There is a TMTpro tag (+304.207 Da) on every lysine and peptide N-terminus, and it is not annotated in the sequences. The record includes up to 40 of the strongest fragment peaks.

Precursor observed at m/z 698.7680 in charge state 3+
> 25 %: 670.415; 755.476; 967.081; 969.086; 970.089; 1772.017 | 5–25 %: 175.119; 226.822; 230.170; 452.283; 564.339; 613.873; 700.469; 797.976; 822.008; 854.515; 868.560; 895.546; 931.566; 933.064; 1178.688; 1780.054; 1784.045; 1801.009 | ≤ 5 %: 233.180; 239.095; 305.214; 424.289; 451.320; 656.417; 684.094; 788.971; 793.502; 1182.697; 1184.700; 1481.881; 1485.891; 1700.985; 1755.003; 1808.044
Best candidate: FGGEKVLPGTIIVR
ID confidence: 0.99
Modified residues: only the fixed ones
Monoisotopic mass: 2093.2858 Da
Precursor error: -1.7 ppm
Matched intensity: 32%
Bond coverage: 9 of 13
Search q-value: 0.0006
Protein match: Large ribosomal subunit protein bL27 (rpmA, Q6MGS4)
Neutral mass: 2093.282 Da
Residues the ladder does not order: G3-E4, P8-T10, I12-V13
Fragment matches:
175.12: y1
305.21: tag ion
424.29: a1
452.28: b1
564.34: b5++
613.87: b6++
670.42: b7++
700.47: y10++
755.48: y7
788.97: b10-H2O++
793.50: y12++
797.98: b10++
822.01: y13++
854.52: b11++
868.56: y8

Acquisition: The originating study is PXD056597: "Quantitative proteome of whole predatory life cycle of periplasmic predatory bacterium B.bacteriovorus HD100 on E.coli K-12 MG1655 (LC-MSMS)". The sample comes from Bdellovibrio bacteriovorus HD100. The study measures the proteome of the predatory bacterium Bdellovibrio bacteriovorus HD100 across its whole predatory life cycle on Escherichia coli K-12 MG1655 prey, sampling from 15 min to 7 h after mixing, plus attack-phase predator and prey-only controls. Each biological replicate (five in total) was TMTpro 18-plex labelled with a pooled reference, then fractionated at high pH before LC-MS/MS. Recorded for this sample: strain: HD100 and K-12 MG1655; material: cell pellet; genotype: wild type; medium: Ca/HEPES buffer. Digestion protease: trypsin. The spectra were recorded on Orbitrap Fusion Lumos.